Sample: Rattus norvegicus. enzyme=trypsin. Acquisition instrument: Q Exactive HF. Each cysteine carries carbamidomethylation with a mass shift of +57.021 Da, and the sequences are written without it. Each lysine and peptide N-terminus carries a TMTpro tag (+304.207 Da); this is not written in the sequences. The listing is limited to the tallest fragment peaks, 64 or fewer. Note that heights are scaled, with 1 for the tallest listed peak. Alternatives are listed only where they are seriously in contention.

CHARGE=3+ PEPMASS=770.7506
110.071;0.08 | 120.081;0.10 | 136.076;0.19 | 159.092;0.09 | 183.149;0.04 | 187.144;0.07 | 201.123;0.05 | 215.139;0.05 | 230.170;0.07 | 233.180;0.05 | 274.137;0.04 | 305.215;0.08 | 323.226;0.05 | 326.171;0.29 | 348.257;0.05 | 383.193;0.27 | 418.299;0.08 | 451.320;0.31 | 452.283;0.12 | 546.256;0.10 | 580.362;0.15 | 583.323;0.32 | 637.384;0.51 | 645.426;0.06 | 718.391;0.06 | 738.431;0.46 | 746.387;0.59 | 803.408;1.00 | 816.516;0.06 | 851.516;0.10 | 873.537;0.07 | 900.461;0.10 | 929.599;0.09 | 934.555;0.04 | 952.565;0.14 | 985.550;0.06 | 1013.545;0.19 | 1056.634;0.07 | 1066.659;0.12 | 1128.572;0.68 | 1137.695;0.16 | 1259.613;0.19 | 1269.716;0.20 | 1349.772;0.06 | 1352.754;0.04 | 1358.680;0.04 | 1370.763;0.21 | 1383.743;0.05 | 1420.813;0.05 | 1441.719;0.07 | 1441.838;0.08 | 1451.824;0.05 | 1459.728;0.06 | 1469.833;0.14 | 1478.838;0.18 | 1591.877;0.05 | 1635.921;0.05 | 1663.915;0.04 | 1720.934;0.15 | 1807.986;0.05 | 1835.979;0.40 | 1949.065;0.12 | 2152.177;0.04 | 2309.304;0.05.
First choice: FMYGPLDMVTLTGEK (prob. 99%)
Monoisotopic mass: 2309.2297 Da
Precursor mass error: +0.1 ppm
Explained intensity: 66%
Bond coverage: 14 of 14
From protein: Phosphatidylinositol transfer protein, membrane-associated 2 (Pitpnm2, A0A8I6AUE0)
Residues: 1060-1074
Order not fixed by the main ion series: none
Identified fragments: 803.408: b4 | 1128.572: b7 | 746.387: b3 | 637.384: y3 | 738.431: y4 | 583.323: b2 | 451.320: y1 | 326.171: int(PLD) | 383.193: int(GPLD) | 136.076: imm Y | 1013.545: b6 | 1259.613: b8 | 580.362: y2 | 952.565: y6 | 452.283: b1 | 851.516: y5 | 900.461: b5 | 120.081: imm F | 305.215: cleaved tag | 187.144: int(TL-CO) | 1441.719: b10-H2O | 985.550: a6 | 718.391: a3 | 1459.728: b10 | 215.139: int(TL) | 201.123: int(VT) | 934.555: y6-H2O | 1358.680: b9